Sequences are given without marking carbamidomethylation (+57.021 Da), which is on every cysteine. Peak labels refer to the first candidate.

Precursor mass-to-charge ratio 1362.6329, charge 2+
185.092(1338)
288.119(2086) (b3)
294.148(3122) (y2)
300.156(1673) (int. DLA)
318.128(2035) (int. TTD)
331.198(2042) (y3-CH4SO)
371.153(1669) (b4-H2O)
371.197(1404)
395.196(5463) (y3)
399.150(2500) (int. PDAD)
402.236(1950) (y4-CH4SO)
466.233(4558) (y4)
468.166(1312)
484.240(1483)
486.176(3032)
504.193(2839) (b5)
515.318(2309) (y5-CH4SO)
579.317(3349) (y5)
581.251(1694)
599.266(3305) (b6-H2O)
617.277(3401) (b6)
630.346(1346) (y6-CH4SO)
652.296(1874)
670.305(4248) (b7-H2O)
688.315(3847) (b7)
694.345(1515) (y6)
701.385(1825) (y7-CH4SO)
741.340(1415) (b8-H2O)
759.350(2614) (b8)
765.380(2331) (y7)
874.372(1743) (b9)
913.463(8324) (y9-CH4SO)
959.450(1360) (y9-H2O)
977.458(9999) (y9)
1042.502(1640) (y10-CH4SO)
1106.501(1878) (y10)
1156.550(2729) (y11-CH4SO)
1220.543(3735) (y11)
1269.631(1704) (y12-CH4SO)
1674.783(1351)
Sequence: DATTDLAADLGTM[+15.9949]VINEPDADLATM[+15.9949]K
How sure: firm
Alternative assignments: none
Modifications: oxidation on M13 and oxidation on M25
Theoretical neutral mass: 2723.2517 Da
Precursor error: -0.2 ppm
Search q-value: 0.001
Species: Spodoptera frugiperda
Measured neutral mass: 2723.251 Da
Order not shown by the fragments: D1-T3, T4-D5, L10-I15, P18-D19, M25-K26

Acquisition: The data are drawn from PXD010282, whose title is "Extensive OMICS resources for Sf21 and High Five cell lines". Organisms in this study: Spodoptera frugiperda and Trichoplusia ni. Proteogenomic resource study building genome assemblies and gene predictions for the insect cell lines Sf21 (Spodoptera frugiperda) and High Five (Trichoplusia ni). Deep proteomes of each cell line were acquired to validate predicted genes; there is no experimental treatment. The sample: strain: Sf21; material: cells; extract: tryptic peptides, high pH reversed-phase prefractionated; method: MaxQuant Andromeda peak list, HCD FTMS. Cleaved with trypsin. Fragment peaks have been charge-reduced to 1+ wherever their charge could be determined.